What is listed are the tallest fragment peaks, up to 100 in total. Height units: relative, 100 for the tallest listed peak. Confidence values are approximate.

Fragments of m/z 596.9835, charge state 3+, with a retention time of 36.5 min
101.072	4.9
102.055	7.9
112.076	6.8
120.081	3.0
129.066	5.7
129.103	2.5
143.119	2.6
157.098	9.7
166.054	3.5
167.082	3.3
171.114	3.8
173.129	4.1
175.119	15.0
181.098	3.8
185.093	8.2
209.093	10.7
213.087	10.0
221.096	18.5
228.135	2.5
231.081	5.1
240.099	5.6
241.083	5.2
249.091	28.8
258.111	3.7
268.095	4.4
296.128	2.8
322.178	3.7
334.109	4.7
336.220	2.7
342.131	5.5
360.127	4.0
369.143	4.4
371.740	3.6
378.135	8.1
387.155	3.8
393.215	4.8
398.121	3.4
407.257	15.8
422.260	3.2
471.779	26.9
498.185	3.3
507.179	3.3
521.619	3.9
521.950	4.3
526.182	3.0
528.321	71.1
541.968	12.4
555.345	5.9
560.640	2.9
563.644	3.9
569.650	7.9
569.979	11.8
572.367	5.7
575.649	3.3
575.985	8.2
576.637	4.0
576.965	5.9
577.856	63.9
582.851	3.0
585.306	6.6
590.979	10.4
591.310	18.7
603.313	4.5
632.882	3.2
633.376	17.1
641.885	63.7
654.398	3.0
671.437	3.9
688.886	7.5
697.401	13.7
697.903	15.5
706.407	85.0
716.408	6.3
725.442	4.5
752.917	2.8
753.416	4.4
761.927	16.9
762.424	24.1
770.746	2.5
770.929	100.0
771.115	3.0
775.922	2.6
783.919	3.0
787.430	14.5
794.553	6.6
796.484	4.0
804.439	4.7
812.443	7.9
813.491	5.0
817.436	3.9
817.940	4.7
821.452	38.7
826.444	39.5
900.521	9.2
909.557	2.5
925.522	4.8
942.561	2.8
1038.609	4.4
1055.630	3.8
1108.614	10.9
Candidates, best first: no confident match
Observed mass: 1787.929 Da

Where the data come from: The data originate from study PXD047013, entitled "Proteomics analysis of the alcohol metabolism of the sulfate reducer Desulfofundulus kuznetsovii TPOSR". The analysed material came from Desulfofundulus sp. TPOSR. The sample: strain: TPOSR (DSM 110707); genome: GCF_011393055.1; material: cells; treatment: lactate (20 mM) as electron donor; time: mid-exponential phase. Enzyme used for proteolysis: trypsin. For these measurements the instrument was Orbitrap Exploris 480 and fragmentation was done by HCD.